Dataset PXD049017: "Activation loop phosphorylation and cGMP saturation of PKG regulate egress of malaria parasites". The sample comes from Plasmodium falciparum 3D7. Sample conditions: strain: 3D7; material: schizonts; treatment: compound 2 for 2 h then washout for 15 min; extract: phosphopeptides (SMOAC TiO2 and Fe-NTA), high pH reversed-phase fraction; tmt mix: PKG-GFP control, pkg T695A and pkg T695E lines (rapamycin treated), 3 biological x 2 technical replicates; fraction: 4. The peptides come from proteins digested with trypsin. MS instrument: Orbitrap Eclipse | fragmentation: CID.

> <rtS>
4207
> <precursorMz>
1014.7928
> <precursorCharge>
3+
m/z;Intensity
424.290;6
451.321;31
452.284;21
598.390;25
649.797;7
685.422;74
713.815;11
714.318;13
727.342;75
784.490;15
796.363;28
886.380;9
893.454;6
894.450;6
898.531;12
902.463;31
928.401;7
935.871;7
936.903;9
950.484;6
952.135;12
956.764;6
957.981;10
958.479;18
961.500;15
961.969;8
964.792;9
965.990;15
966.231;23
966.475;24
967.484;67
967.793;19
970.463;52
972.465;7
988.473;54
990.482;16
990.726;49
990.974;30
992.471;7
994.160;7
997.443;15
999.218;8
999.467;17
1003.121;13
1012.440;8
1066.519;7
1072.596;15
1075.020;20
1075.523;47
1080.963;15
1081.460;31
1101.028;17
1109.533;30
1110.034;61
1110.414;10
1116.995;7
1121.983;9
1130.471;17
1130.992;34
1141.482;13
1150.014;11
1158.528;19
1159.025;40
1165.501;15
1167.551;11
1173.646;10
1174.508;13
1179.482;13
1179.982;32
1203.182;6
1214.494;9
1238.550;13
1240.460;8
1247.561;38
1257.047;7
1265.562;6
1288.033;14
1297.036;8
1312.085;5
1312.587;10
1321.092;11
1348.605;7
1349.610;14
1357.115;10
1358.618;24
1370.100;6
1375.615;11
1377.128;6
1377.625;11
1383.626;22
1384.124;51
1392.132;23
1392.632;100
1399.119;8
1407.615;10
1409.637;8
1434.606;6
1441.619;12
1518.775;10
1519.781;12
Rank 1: (tmtpro)-FC(cam)DS(ph)SEEREGSSNTSSNVSFK(tmtpro)
Probability correct: 80%
Other candidates: (tmtpro)-FC(cam)DSS(ph)EEREGSSNTSSNVSFK(tmtpro), 15%
Positional isomers that this scan does not fully resolve.
Protein match: Inner membrane complex protein 1f, putative (PF3D7_1351700, A0A5K1K988); Position in protein: 35-55; Protein's organism: Plasmodium falciparum; Measured neutral mass: 3041.357 Da
Peaks accounted for under the best match: 424.290 a1; 451.321 y1; 452.284 b1; 598.390 y2; 685.422 y3; 713.815 b9-H3PO4^2; 714.318 b9-H3PO4^2 13C; 727.342 b3; 784.490 y4; 796.363 b4-H3PO4; 886.380 b13-H3PO4^2; 893.454 y14-H2O^2; 898.531 y5; 902.463 y14^2; 936.903 b14-H3PO4^2; 957.981 y15-H2O^2; 958.479 y15-NH3^2; 1012.440 b6-H3PO4; 1072.596 y7; 1075.020 y17^2; 1075.523 y17^2 13C; 1080.963 b17-H3PO4^2; 1081.460 b17-H3PO4^2 13C; 1109.533 y18-H3PO4^2; 1110.034 y18-H3PO4^2 13C; 1110.414 b6; 1141.482 b7-H3PO4; 1150.014 y18-NH3^2; 1158.528 y18^2; 1159.025 y18^2 13C; 1173.646 y8; 1179.482 b18^2; 1179.982 b18^2 13C; 1214.494 b19-NH3^2; 1518.775 y12; 1519.781 y12 13C